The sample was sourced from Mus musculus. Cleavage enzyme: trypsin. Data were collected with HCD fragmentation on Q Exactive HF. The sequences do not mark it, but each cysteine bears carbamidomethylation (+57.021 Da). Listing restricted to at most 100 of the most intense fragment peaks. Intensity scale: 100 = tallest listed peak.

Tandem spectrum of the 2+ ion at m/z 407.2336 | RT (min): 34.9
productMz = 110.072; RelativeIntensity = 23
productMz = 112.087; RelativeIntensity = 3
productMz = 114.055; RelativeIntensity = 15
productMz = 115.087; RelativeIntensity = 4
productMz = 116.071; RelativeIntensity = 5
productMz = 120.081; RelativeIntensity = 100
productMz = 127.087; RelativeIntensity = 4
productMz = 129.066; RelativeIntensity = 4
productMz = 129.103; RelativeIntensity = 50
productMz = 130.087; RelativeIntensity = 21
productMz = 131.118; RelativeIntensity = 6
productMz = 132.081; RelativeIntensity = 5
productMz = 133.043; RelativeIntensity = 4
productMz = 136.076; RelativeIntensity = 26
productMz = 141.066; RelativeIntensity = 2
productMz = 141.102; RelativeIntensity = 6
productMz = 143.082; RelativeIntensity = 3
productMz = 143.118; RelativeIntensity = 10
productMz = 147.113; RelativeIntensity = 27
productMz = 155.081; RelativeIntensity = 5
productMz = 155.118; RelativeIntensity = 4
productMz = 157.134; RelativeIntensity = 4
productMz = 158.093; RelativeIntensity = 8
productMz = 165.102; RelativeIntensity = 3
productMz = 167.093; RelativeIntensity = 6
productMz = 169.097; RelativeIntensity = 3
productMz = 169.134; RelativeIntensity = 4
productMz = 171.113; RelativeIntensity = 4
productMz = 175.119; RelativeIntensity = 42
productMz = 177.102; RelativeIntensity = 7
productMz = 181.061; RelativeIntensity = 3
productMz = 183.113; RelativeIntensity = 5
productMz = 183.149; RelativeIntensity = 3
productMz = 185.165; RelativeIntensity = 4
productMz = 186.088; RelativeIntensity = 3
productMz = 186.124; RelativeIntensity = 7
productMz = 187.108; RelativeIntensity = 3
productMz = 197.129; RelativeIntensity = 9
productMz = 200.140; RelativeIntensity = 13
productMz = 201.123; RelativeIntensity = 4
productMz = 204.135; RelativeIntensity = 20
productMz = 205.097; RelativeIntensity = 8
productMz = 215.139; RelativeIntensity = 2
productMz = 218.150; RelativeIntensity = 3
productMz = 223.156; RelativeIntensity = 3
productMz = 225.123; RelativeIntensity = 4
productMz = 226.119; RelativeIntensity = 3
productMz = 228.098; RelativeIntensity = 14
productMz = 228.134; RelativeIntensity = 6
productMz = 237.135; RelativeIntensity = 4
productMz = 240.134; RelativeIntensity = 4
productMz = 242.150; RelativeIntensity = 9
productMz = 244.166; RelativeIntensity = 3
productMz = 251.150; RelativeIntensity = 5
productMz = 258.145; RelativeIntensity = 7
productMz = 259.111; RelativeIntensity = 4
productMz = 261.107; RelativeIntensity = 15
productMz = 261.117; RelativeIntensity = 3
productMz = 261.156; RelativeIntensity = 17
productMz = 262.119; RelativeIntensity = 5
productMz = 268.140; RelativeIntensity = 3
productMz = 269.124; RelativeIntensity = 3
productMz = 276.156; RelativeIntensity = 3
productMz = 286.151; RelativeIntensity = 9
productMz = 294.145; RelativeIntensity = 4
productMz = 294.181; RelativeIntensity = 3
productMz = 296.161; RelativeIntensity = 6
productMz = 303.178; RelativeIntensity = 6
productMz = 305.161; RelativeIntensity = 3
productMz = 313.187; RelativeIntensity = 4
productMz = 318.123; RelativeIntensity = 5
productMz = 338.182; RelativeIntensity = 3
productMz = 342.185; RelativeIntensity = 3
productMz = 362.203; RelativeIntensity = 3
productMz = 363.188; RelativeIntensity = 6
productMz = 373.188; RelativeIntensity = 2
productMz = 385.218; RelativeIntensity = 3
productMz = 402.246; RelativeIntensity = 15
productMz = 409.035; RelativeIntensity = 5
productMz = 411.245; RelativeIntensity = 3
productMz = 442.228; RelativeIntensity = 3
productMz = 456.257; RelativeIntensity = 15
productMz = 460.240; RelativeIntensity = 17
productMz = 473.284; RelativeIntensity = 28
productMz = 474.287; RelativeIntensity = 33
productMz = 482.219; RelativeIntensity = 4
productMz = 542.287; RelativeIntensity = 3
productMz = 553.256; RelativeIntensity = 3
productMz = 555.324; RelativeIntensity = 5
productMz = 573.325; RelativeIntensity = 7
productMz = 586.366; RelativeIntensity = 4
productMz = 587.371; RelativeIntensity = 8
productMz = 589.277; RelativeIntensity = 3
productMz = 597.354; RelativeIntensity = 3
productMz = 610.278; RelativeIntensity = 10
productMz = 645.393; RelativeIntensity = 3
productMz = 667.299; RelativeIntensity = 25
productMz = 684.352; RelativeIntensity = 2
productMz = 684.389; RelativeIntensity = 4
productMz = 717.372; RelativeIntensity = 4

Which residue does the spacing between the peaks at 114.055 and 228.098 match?
Here the gap is 114.043, a match for asparagine (N) with its residue mass of 114.043.

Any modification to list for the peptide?
Yes. Present: acetylation on the N-terminus.

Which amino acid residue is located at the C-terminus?
R (arginine).

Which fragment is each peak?
y1 175.119, y2 303.178, y3 402.246, y4 473.284, y5 586.366, b1 114.055, b2 228.098, y1-NH3 158.093, y2-NH3 286.151, y3-NH3 385.218, y4-NH3 456.257, a3 313.187, imm(R-NH3) 112.087

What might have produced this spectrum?
(ac)-ANIAVQR, probability 0.99
Likely interfering peptide: FGGAFCR (2+), giving b2 205.097, b3 262.119, y3 482.219, y4 553.256, y5 610.278, y6 667.299